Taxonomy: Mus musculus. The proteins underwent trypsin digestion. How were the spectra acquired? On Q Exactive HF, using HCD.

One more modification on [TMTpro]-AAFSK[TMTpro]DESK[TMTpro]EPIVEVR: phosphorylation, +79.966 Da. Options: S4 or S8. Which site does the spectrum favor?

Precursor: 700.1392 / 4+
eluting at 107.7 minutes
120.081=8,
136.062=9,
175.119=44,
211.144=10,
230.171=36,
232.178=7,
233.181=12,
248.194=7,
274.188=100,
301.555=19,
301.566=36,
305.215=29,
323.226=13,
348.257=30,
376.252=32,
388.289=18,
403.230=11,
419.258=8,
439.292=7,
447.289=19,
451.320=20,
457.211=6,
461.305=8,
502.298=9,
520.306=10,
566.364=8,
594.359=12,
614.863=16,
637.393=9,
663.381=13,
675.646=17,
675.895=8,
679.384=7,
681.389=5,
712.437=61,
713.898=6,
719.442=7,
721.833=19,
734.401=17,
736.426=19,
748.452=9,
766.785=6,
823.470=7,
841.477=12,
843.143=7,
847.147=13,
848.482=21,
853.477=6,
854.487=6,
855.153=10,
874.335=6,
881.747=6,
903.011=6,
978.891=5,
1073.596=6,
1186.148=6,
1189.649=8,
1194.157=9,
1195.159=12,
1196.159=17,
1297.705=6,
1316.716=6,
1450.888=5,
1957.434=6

The peptide is [TMTpro]-AAFSK[TMTpro]DES[Phospho]K[TMTpro]EPIVEVR; the site is S8. The signal assigned to b6++ at 614.863, b7++ at 679.384 and b4 at 681.389 is compatible with S8 and not with S4.

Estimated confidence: almost certain, 99%
Peak labels: y2 274.188 | y6 712.437 | y1 175.119 | b1 376.252 | a1 348.257 | whole tag 305.215 | b2 447.289 | y10-H3PO4++ 736.426 | prec-H3PO4++++ 675.646 | b6++ 614.863 | b4-H2O 663.381 | y7 841.477 | b3 594.359 | y3 403.230 | int(PI) 211.144 | y8++ 637.393 | y4 502.298 | a3 566.364 | immonium F 120.081 | b13-NH3++ 1189.649 | prec-H3PO4++++ M+1 675.895 | b7++ 679.384 | y7-H2O 823.470 | b8-H3PO4++ 713.898 | b4 681.389